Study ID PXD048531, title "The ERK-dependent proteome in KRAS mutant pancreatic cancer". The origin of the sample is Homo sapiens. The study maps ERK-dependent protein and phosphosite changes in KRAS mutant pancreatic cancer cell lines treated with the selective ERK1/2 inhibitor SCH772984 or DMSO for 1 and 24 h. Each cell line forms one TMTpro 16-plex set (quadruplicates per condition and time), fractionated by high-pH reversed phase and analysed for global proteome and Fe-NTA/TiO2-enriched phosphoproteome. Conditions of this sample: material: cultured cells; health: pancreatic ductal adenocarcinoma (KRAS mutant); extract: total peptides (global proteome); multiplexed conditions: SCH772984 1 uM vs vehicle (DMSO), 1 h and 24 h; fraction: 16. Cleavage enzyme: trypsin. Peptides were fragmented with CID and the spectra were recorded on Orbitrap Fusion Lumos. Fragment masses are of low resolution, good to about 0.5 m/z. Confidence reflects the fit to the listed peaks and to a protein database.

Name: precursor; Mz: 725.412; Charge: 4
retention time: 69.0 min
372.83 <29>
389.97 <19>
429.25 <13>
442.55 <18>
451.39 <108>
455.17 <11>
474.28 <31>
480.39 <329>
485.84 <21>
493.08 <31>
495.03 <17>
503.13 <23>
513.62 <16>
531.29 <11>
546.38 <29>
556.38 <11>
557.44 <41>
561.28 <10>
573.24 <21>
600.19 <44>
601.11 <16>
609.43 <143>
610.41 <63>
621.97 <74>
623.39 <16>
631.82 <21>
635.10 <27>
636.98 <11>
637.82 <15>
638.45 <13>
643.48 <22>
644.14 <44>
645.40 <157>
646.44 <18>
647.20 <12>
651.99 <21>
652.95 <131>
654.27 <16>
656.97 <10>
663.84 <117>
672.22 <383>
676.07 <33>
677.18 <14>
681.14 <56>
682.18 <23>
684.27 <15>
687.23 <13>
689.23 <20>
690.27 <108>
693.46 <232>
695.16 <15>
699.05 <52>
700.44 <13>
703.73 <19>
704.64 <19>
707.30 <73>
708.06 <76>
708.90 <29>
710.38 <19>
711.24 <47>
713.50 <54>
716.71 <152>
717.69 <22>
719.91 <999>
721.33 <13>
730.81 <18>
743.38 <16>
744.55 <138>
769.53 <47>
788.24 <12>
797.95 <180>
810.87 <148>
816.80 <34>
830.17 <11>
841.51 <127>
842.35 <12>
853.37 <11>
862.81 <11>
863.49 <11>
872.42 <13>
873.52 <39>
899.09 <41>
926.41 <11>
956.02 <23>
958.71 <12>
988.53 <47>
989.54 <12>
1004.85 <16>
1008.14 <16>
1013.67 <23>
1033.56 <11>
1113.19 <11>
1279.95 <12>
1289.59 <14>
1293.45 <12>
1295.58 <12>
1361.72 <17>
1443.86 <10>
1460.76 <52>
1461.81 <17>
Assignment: [+304.2071]-GALVVEDNDSGVPVEETK[+304.2071]K[+304.2071] - 0.99
Modifications: a TMTpro tag on the N-terminus, a TMTpro tag on K18 and a TMTpro tag on K19
Monoisotopic mass: 2897.6168 Da
Intensity explained: 45%
Bond coverage: 14 of 18
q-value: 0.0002
Observed mass: 2897.619 Da
Fragment ions: 719.91 is y7++, 797.95 is y9++, 645.40 is b4+, 609.43 is b9++, 744.55 is b5+, 652.95 is b10++, 841.51 is y10++, 451.39 is y1+, 621.97 is y5++, 1460.76 is b12+, 769.53 is y8++, 988.53 is b7+, 899.09 is y11++, 557.44 is y4++, 873.52 is b6+, 493.08 is y3++, 546.38 is b3+, 1013.67 is y13++, 956.02 is y12++, 646.44 is b4+ 13C, 1461.81 is b12+ 13C, 989.54 is b7+ 13C